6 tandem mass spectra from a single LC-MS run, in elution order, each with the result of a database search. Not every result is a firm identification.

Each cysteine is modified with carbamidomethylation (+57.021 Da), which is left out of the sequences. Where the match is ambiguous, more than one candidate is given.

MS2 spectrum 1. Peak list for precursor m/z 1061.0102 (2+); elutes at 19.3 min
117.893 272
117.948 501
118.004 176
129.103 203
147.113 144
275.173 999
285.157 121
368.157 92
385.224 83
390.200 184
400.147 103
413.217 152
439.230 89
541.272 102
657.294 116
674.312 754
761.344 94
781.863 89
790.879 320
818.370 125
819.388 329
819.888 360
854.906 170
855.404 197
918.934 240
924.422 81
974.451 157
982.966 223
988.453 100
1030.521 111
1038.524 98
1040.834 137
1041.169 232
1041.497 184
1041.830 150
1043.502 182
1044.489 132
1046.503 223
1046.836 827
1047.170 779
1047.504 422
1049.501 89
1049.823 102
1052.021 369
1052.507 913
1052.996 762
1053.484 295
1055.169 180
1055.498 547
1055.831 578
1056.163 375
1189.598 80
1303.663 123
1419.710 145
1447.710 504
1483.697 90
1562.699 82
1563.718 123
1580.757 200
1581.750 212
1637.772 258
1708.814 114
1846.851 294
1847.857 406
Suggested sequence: GVQGAAGPP[Oxidation]GPRGANGSP[Oxidation]GNDGAK
Reliability: more likely than not, 65%
Identified fragments:
117.893 272 unknown
117.948 501 unknown
118.004 176 unknown
129.103 203 a2+
147.113 144 y1+
275.173 999 y3+
285.157 121 b3+
368.157 92 unknown
385.224 83 a5+
390.200 184 y4+
400.147 103 P[Oxidation]GND internal
413.217 152 b5+
439.230 89 unknown
541.272 102 b7+
657.294 116 y7-NH3+
674.312 754 y7+
761.344 94 y8+
781.863 89 y17-H2O++
790.879 320 y17++
818.370 125 y9+
819.388 329 y18++
819.888 360 y18++ isotope
854.906 170 y19++
855.404 197 y19++ isotope
918.934 240 y21++
924.422 81 unknown
974.451 157 y22-NH3++
982.966 223 y22++
988.453 100 unknown
1030.521 111 unknown
1038.524 98 unknown
1040.834 137 unknown
1041.169 232 unknown
1041.497 184 unknown
1041.830 150 unknown
1043.502 182 unknown
1044.489 132 unknown
1046.503 223 unknown
1046.836 827 unknown
1047.170 779 unknown
1047.504 422 unknown
1049.501 89 unknown
1049.823 102 unknown
1052.021 369 unknown
1052.507 913 parent-NH3++
1052.996 762 unknown
1053.484 295 unknown
1055.169 180 unknown
1055.498 547 unknown
1055.831 578 unknown
1056.163 375 unknown
1189.598 80 b14+
1303.663 123 b15+
1419.710 145 a17+
1447.710 504 b17+
1483.697 90 y16+
1562.699 82 unknown
1563.718 123 y17-NH3+
1580.757 200 y17+
1581.750 212 y17+ isotope
1637.772 258 y18+
1708.814 114 y19+
1846.851 294 b21+
1847.857 406 b21+ isotope

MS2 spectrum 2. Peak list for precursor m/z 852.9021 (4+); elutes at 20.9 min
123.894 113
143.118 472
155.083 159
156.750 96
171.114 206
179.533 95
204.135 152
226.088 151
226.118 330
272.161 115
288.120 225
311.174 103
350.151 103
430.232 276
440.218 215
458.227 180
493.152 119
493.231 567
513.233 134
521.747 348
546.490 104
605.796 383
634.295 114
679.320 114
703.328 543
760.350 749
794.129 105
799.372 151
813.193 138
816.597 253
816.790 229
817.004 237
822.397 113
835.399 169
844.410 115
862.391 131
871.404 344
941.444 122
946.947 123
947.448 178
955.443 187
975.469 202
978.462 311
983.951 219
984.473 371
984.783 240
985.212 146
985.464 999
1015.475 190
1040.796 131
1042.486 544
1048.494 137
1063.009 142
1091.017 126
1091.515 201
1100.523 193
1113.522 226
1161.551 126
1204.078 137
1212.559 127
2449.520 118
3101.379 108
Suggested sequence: GLTGEP[Oxidation]GPAGSKGETGSKGEP[Oxidation]GSAGPAGPQGPSGEEGK
Reliability: less likely, 30%
Identified fragments:
123.894 113 unknown
143.118 472 a2+
155.083 159 GP internal
156.750 96 unknown
171.114 206 b2+
179.533 95 unknown
204.135 152 y2+
226.088 151 unknown
226.118 330 PQ internal
272.161 115 b3+
288.120 225 TGE internal
311.174 103 b4-H2O+
350.151 103 unknown
430.232 276 a5+
440.218 215 b5-H2O+
458.227 180 b5+
493.152 119 unknown
493.231 567 y10++
513.233 134 y11-NH3++
521.747 348 y11++
546.490 104 unknown
605.796 383 y13++
634.295 114 y14++
679.320 114 unknown
703.328 543 y7+
760.350 749 y8+
794.129 105 unknown
799.372 151 unknown
813.193 138 unknown
816.597 253 unknown
816.790 229 unknown
817.004 237 unknown
822.397 113 unknown
835.399 169 b10-H2O+
844.410 115 unknown
862.391 131 unknown
871.404 344 unknown
941.444 122 unknown
946.947 123 y21-NH3++
947.448 178 y21-NH3++ isotope
955.443 187 y21++
975.469 202 unknown
978.462 311 unknown
983.951 219 b22-NH3++
984.473 371 y33+++
984.783 240 unknown
985.212 146 unknown
985.464 999 y10+
1015.475 190 unknown
1040.796 131 unknown
1042.486 544 y11+
1048.494 137 unknown
1063.009 142 unknown
1091.017 126 b25-H2O++
1091.515 201 b25-NH3++
1100.523 193 unknown
1113.522 226 y12+
1161.551 126 unknown
1204.078 137 unknown
1212.559 127 b28++
2449.520 118 unknown
3101.379 108 unknown

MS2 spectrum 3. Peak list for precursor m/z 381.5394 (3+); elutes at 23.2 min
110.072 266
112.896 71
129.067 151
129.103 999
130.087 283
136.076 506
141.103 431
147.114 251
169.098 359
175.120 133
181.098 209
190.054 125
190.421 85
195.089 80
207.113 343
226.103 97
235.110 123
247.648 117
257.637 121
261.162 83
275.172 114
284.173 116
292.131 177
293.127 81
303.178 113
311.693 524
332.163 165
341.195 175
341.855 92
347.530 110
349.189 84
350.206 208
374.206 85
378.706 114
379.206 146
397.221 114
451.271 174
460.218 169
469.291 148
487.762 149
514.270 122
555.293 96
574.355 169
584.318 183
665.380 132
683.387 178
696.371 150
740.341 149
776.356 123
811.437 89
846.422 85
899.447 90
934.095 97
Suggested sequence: PAYQVDKGHK
Reliability: almost certain, 99%
Backbone bonds with an ion: 9 of 9
Organism: Pogona vitticeps
Specificity: one end was not made by the enzyme
Identified fragments:
110.072 266 imm(H)
112.896 71 unknown
129.067 151 unknown
129.103 999 y1-H2O+
130.087 283 y1-NH3+
136.076 506 imm(Y)
141.103 431 a2+
147.114 251 y1+
169.098 359 b2+
175.120 133 unknown
181.098 209 unknown
190.054 125 unknown
190.421 85 unknown
195.089 80 GH internal
207.113 343 AY-CO internal
226.103 97 unknown
235.110 123 AY internal
247.648 117 unknown
257.637 121 unknown
261.162 83 unknown
275.172 114 unknown
284.173 116 y2+
292.131 177 YQ internal
293.127 81 unknown
303.178 113 unknown
311.693 524 unknown
332.163 165 b3+
341.195 175 y3+
341.855 92 unknown
347.530 110 unknown
349.189 84 y9+++
350.206 208 unknown
374.206 85 unknown
378.706 114 unknown
379.206 146 unknown
397.221 114 y7-H2O++
451.271 174 unknown
460.218 169 b4+
469.291 148 y4+
487.762 149 y8++
514.270 122 y9-H2O++
555.293 96 unknown
574.355 169 unknown
584.318 183 y5+
665.380 132 y6-H2O+
683.387 178 y6+
696.371 150 unknown
740.341 149 unknown
776.356 123 unknown
811.437 89 unknown
846.422 85 unknown
899.447 90 unknown
934.095 97 unknown

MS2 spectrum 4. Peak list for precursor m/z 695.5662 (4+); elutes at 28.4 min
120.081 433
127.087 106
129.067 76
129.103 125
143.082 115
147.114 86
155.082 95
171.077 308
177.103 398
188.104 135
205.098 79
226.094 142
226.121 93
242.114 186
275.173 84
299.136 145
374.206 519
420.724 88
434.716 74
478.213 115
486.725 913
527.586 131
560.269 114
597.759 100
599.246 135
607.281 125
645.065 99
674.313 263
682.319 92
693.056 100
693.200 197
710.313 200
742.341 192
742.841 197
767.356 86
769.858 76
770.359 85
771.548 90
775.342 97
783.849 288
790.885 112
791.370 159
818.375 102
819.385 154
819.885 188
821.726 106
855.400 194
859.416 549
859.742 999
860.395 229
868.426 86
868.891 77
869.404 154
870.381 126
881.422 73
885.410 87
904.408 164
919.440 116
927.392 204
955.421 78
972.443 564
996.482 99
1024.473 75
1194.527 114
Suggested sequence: GGP[Oxidation]GDRGEQGPP[Oxidation]GPAGFP[Oxidation]GAP[Oxidation]GQNGEP[Oxidation]GGK
Reliability: less likely, 30%
Identified fragments:
120.081 433 imm(F)
127.087 106 GP-CO internal
129.067 76 AG internal
129.103 125 y1-H2O+
143.082 115 GP[Oxidation]-CO internal
147.114 86 y1+
155.082 95 GP internal
171.077 308 GP[Oxidation] internal
177.103 398 GF-CO internal
188.104 135 unknown
205.098 79 GF internal
226.094 142 unknown
226.121 93 GPA internal
242.114 186 P[Oxidation]GA internal
275.173 84 unknown
299.136 145 P[Oxidation]GQ internal
374.206 519 y4+
420.724 88 unknown
434.716 74 unknown
478.213 115 y10-NH3++
486.725 913 y10++
527.586 131 unknown
560.269 114 y6+
597.759 100 b13++
599.246 135 P[Oxidation]GQNGE internal
607.281 125 y13++
645.065 99 unknown
674.313 263 y7+
682.319 92 unknown
693.056 100 unknown
693.200 197 unknown
710.313 200 b16++
742.341 192 unknown
742.841 197 unknown
767.356 86 unknown
769.858 76 unknown
770.359 85 unknown
771.548 90 unknown
775.342 97 b17-NH3++
783.849 288 b17++
790.885 112 unknown
791.370 159 unknown
818.375 102 unknown
819.385 154 unknown
819.885 188 unknown
821.726 106 unknown
855.400 194 unknown
859.416 549 unknown
859.742 999 unknown
860.395 229 unknown
868.426 86 unknown
868.891 77 b19++
869.404 154 y19-H2O++
870.381 126 b9+
881.422 73 unknown
885.410 87 unknown
904.408 164 b20++
919.440 116 unknown
927.392 204 b10+
955.421 78 y21++
972.443 564 y10+
996.482 99 unknown
1024.473 75 unknown
1194.527 114 b13+

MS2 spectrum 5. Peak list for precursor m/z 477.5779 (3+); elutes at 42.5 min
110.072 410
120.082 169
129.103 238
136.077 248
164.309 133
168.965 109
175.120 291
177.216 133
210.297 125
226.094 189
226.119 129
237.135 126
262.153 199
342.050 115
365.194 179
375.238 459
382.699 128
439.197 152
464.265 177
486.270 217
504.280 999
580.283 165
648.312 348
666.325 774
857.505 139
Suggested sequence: NIHVDSPYEISR at M+1
Reliability: almost certain, 99%
Backbone bonds with an ion: 7 of 11
Identified fragments:
110.072 410 imm(H)
120.082 169 unknown
129.103 238 unknown
136.077 248 imm(Y)
164.309 133 unknown
168.965 109 unknown
175.120 291 y1+
177.216 133 unknown
210.297 125 unknown
226.094 189 unknown
226.119 129 unknown
237.135 126 HV internal
262.153 199 y2+
342.050 115 unknown
365.194 179 b3+
375.238 459 y3+
382.699 128 y6++
439.197 152 HVDS internal
464.265 177 b4+
486.270 217 y4-H2O+
504.280 999 y4+
580.283 165 unknown
648.312 348 b6-H2O+
666.325 774 b6+
857.505 139 unknown

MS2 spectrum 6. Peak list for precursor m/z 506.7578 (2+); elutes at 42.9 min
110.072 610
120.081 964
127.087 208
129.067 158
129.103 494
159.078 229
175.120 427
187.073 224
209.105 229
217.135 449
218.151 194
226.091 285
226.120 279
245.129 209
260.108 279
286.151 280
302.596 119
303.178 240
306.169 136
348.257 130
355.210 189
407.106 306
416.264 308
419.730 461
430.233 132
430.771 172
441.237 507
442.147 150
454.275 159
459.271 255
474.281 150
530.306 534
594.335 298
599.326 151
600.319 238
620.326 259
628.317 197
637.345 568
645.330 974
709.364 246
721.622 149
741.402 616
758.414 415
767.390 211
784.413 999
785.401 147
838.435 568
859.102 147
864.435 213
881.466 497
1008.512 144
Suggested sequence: MPFYQK[Carbamyl]R
Reliability: highly likely, 85%
Backbone bonds with an ion: 5 of 6
Organism: Pogona vitticeps
Identified fragments:
110.072 610 unknown
120.081 964 imm(F)
127.087 208 unknown
129.067 158 unknown
129.103 494 unknown
159.078 229 unknown
175.120 427 y1+
187.073 224 unknown
209.105 229 unknown
217.135 449 unknown
218.151 194 unknown
226.091 285 unknown
226.120 279 unknown
245.129 209 unknown
260.108 279 unknown
286.151 280 unknown
302.596 119 unknown
303.178 240 unknown
306.169 136 unknown
348.257 130 unknown
355.210 189 unknown
407.106 306 unknown
416.264 308 unknown
419.730 461 unknown
430.233 132 unknown
430.771 172 unknown
441.237 507 y6++
442.147 150 unknown
454.275 159 unknown
459.271 255 unknown
474.281 150 y3+
530.306 534 unknown
594.335 298 unknown
599.326 151 unknown
600.319 238 unknown
620.326 259 unknown
628.317 197 unknown
637.345 568 y4+
645.330 974 unknown
709.364 246 unknown
721.622 149 unknown
741.402 616 unknown
758.414 415 unknown
767.390 211 y5-NH3+
784.413 999 y5+
785.401 147 unknown
838.435 568 unknown
859.102 147 unknown
864.435 213 y6-NH3+
881.466 497 y6+
1008.512 144 unknown

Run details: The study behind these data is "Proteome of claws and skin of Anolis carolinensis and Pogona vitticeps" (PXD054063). The study's record names Anolis carolinensis and Pogona vitticeps. Sample details: material: back skin. Proteins were subjected to digestion with trypsin. Instrument used: Orbitrap Exploris 480. Fragmentation used: HCD.